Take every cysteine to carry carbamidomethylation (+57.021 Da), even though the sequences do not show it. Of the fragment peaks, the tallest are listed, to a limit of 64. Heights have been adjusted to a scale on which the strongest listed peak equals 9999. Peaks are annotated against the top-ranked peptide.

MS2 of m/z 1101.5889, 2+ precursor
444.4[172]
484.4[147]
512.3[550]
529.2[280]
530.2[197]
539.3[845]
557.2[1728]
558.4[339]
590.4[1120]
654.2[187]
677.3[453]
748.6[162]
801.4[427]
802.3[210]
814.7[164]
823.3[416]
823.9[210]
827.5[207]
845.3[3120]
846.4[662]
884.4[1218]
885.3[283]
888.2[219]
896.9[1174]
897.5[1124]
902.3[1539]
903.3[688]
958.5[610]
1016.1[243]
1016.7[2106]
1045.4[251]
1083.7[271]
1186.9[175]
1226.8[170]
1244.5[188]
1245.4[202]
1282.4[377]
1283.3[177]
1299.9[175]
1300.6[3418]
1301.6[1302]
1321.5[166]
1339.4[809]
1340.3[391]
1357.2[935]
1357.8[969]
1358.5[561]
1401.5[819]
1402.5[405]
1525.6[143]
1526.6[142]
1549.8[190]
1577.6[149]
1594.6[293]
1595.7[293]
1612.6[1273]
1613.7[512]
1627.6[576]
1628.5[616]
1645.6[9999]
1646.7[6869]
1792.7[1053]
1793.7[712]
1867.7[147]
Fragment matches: 590.4 (y6+), 677.3 (y7+), 845.3 (y9+), 958.5 (y10+), 1045.4 (y11+), 1300.6 (y14+), 1401.5 (y15+), 1645.6 (y17+), 823.3 (y17++), 1792.7 (y18+), 896.9 (y18++), 1016.7 (y21++), 557.2 (b6+), 654.2 (b7+), 801.4 (b8+), 902.3 (b9+), 1244.5 (b13+), 1357.8 (b14+), 1612.6 (b17+), 827.5 (y9-H2O+), 1282.4 (y14-H2O+), 1627.6 (y17-H2O+), 539.3 (b6-H2O+), 884.4 (b9-H2O+), 1339.4 (b14-H2O+), 1594.6 (b17-H2O+), 529.2 (a6+), 558.4 (b6+ iso1), 802.3 (b8+ iso1), 846.4 (y9+ iso1), 885.3 (b9-H2O+ iso1), 903.3 (b9+ iso1), 1283.3 (y14-H2O+ iso1), 1301.6 (y14+ iso1), 1340.3 (b14-H2O+ iso1), 1402.5 (y15+ iso1), 1595.7 (b17-H2O+ iso1), 1613.7 (b17+ iso1), 1628.5 (y17-H2O+ iso1), 1646.7 (y17+ iso1), 1793.7 (y18+ iso1)
Proposed peptide: LGPAAFPFTPTGSLPASPSATSK
Chance of being right: 0.99
PTMs: none | Chemical formula: C101H156N24O31 | Calculated mass: 2201.1368 Da | Explained intensity: 88% | Neutral mass: 2201.163 Da

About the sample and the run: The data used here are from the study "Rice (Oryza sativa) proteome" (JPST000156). The specimen is from Oryza sativa. Proteolysis was carried out with trypsin. Instrument = LTQ Orbitrap. Expect fragment mass errors of up to 0.5 m/z.